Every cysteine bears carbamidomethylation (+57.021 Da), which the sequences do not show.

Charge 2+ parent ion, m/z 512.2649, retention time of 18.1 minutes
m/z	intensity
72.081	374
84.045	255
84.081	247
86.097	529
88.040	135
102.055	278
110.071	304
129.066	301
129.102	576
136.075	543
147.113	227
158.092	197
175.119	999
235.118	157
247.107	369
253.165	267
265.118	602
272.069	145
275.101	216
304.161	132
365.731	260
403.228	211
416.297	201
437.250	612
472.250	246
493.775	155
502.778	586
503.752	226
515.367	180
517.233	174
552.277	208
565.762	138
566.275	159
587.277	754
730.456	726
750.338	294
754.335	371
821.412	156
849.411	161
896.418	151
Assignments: 175.119 = y1 +R; 437.250 = y3 +YV; 552.277 = y4 +D; 754.335 = y6 +SD; 472.250 = b4; 587.277 = b5 +D; 750.338 = b6 +Y; 849.411 = b7 +V; 158.092 = y1-NH3; 253.165 = b2-NH3; 821.412 = a7; 503.752 = prec-NH3²⁺; 72.081 = immonium V; 86.097 = immonium L/I; 88.040 = immonium D; 136.075 = immonium Y
Top hit: LRSDDYVR (0.99)
Modified residues: none | Calculated monoisotopic mass: 1022.5145 Da | Precursor error: +0.7 ppm | Matched intensity: 47% | Bond coverage: 5 of 7 | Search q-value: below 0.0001 | Order not shown by the fragments: L1-R2, S3-D4

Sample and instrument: Species sampled: Nasonia vitripennis. Cleaved with trypsin. Spectra were acquired on Q Exactive HF.